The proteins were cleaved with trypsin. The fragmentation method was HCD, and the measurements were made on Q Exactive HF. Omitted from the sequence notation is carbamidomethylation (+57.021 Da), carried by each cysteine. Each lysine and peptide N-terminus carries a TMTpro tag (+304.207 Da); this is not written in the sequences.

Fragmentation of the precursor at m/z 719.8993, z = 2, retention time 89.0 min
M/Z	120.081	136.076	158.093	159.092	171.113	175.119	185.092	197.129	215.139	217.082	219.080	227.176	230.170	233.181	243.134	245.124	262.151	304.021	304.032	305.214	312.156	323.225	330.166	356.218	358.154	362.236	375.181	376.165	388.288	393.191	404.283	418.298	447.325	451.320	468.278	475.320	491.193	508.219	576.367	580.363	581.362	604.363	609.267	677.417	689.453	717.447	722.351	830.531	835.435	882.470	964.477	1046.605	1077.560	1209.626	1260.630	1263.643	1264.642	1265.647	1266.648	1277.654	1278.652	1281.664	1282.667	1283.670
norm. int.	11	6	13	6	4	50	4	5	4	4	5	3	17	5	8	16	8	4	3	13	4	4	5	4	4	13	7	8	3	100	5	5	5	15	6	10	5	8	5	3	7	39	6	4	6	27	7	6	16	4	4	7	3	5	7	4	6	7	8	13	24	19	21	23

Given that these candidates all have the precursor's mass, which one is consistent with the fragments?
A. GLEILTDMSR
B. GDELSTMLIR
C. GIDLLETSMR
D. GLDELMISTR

GLEILTDMSR (A). Per candidate, the matched b and y ions number 15 for A, 3 for B, 7 for C and 5 for D.

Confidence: secure
Peak labels:
| m/z | ion |
|---|---|
| 175.119 | y1 +R |
| 262.151 | y2 +S |
| 393.191 | y3 +M |
| 508.219 | y4 +D |
| 609.267 | y5 +T |
| 722.351 | y6 +L |
| 835.435 | y7 +I |
| 964.477 | y8 +E |
| 1077.560 | y9 +L |
| 362.236 | b1 +G |
| 475.320 | b2 +L |
| 604.363 | b3 +E |
| 717.447 | b4 +I |
| 830.531 | b5 +L |
| 1046.605 | b7 +TD |
| 158.093 | y1-17 |
| 245.124 | y2-17 |
| 375.181 | y3-18 |
| 376.165 | y3-17 |
| 491.193 | y4-17 |
| 447.325 | a2 |
| 576.367 | a3 |
| 689.453 | a4 |
| 197.129 | internal-LT-18 |
| 215.139 | internal-LT |
| 217.082 | internal-TD |
| 219.080 | internal-MS |
| 227.176 | internal-IL |
| 243.134 | internal-LE |
| 312.156 | internal-LTD-18 |
| 330.166 | internal-LTD |
| 356.218 | internal-LEI |
| 305.214 | cleaved tag |